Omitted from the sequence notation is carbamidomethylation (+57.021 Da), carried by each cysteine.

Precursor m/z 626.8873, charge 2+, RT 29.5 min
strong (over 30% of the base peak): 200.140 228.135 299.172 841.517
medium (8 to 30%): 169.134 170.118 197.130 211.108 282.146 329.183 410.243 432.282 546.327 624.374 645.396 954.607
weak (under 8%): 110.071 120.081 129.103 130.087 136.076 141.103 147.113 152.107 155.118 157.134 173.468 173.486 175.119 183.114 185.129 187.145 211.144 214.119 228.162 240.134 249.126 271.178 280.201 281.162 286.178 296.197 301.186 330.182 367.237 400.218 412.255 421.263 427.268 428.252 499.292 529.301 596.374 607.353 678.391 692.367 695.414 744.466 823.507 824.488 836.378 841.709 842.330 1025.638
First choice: NLAIPVVNK(hib)AK (90%)
PTMs: hydroxyisobutyrylation on K9; Elemental formula: C57H101N15O16; Monoisotopic mass: 1251.7551 Da; Precursor mass error: +4.0 ppm; Share of listed intensity explained: 86%; Cleavages seen: 8 of 10; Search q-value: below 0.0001; Observed mass: 1251.760 Da
Fragment assignments: 147.11 y1, 432.28 y3, 546.33 y4, 645.40 y5, 744.47 y6, 841.52 y7, 421.26 y7^2, 954.61 y8, 1025.64 y9, 228.14 b2, 299.17 b3, 412.26 b4, 129.10 y1-H2O, 130.09 y1-NH3, 529.30 y4-NH3, 824.49 y7-NH3, 211.11 b2-NH3, 281.16 b3-H2O, 282.15 b3-NH3, 200.14 a2, 271.18 a3, 157.13 internal-LA-CO, 169.13 internal-PV-CO, 185.13 internal-LA, 197.13 internal-PV, 211.14 internal-IP, 214.12 internal-VN, 286.18 internal-K(hib)A, 296.20 internal-PVV, 301.19 internal-NK(hib)-CO, 329.18 internal-NK(hib), 400.22 internal-NK(hib)A, 410.24 internal-PVVN, 428.25 internal-VNK(hib), 499.29 internal-VNK(hib)A, 624.37 internal-PVVNK(hib), 695.41 internal-PVVNK(hib)A

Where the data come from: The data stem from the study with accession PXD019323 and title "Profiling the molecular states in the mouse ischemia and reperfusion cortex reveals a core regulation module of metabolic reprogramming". Derived from Mus musculus. Enzyme: trypsin. Instrument = Q Exactive Plus; fragmentation = HCD.